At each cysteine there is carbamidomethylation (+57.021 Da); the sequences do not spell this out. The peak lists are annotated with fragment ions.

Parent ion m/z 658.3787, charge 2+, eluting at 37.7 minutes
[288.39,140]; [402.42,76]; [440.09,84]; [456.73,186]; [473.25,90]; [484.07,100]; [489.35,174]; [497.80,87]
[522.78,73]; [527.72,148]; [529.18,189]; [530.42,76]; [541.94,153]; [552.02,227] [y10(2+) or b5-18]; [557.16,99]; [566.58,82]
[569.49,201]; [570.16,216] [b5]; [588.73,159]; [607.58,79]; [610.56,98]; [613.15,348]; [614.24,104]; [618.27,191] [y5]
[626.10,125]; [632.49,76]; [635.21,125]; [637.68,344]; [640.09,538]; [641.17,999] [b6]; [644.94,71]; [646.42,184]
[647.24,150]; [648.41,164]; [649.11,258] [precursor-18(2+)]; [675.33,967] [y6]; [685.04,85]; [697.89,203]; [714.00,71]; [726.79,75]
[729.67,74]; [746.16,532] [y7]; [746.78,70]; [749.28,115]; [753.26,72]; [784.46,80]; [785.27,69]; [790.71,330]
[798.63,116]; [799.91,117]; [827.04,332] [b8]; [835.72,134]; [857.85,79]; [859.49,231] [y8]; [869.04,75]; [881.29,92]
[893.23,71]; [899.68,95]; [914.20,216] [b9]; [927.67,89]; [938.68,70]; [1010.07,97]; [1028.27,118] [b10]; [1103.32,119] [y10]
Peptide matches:
1. LVMLLAGESNIR [secure, 99%]
Mods: none
Elemental formula: C57H102N16O17S
Error: +7.5 ppm
Bond coverage: 8 of 11
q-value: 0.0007
Neutral mass: 1314.743 Da
Order taken from the database: L1-V2, M3-L4, I11-R12

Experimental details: Sample organism: Trichococcus patagoniensis. Proteolysis was carried out with trypsin. The instrument was LTQ Orbitrap, and the fragmentation method was CID. Fragments were measured at unit resolution, so match them within 0.5 m/z.